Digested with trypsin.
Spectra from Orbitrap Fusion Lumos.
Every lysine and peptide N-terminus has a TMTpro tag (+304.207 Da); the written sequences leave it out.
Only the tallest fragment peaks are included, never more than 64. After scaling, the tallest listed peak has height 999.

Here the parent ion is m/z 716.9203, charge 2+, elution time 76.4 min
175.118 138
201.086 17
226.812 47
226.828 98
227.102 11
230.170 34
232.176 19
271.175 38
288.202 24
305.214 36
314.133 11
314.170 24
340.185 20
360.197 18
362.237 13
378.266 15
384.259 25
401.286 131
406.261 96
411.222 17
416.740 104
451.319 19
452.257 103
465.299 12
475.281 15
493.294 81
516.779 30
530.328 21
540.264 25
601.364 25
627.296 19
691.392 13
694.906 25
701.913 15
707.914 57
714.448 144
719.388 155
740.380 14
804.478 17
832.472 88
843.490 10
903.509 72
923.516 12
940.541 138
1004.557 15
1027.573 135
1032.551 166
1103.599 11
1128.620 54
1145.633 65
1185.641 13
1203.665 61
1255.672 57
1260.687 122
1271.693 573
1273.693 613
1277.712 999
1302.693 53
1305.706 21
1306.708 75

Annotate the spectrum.
175.118	y1
288.202	y2
401.286	y3
530.328	y4
601.364	y5
714.448	y6
843.490	y7
940.541	y8
1027.573	y9
406.261	b1
493.294	b2
719.388	b4
832.472	b5
903.509	b6
1032.551	b7
1145.633	b8
271.175	y2-NH3
384.259	y3-NH3
923.516	y8-NH3
475.281	b2-H2O
378.266	a1
465.299	a2
691.392	a4
804.478	a5
1004.557	a7
707.914	precursor-H2O++
314.133	internal-SPE
314.170	internal-ELA
340.185	internal-PEL
411.222	internal-PELA
540.264	internal-PELAE
305.214	whole tag

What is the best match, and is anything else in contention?
TSPELAELLR
Estimated probability: 0.99
Competing matches: nothing close

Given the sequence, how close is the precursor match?
The theoretical value, m/z 716.9202, yields a relative error of +0.2 ppm.

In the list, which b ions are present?
b1, b2, b4, b5, b6, b7 and b8.